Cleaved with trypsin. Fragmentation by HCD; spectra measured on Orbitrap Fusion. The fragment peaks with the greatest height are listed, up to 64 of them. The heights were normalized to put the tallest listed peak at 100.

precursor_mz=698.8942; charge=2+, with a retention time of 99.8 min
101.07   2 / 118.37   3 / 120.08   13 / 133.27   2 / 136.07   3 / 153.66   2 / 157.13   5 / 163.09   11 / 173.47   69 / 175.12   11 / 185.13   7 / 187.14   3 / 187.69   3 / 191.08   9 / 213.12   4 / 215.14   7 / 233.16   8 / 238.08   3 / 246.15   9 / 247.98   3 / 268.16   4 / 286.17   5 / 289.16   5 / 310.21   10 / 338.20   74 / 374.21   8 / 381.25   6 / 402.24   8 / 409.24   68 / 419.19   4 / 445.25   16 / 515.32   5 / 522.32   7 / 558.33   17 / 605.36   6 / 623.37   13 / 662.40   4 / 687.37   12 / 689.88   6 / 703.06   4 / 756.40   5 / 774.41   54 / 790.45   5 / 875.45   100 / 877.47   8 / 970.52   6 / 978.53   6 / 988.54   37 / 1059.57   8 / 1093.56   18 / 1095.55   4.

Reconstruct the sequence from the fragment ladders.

With a charge of 2+, the precursor at m/z 698.8942 amounts to 1395.774 Da as a neutral molecule.

y ions read from the C-terminal end; the starting point is water plus a proton (19.018):
y1 175.12: +156.10 = R
y2 246.15: +71.03 = A
y3 374.21: +128.06 = Q
y4 445.25: +71.04 = A
y5 558.33: +113.08 = L/I
y6 687.37: +129.04 = E
y7 774.41: +87.04 = S
y8 875.45: +101.04 = T
y9 988.54: +113.09 = L/I
y10 1059.57: +71.03 = A
Subtract the last y ion from the whole peptide (MH+): 337.21 = an unresolved gap

b ladder (N-terminus first), start = proton (1.007):
b? 338.20: +337.19 = an unresolved gap
b? 409.24: +71.04 = A
b? 522.32: +113.08 = L/I
b? 623.37: +101.05 = T

That gives (337.19 Da)ALTSELAQAR; these steps do not settle the rest. Any L could be I.

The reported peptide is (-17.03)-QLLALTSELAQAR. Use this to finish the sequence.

337.19: (-17.03)-QLL, 337.200 by calculation
Peptide mass: 1395.772 Da (calculated).

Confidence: very strong
Peak identities: 875.45 y8, 338.20 b3, 409.24 b4, 774.41 y7, 988.54 y9, 558.33 y5, 445.25 y4, 623.37 b6, 687.37 y6, 175.12 y1, 310.21 a3, 246.15 y2, 1059.57 y10, 374.21 y3, 522.32 b5, 215.14 internal-LT, 185.13 internal-LA, 381.25 a4, 970.52 y9-H2O, 605.36 b6-H2O, 689.88 parent-H2O²⁺, 286.17 internal-ALT, 157.13 internal-LA-CO, 756.40 y7-H2O, 268.16 internal-ALT-H2O, 187.14 internal-LT-CO, 101.07 imm. Q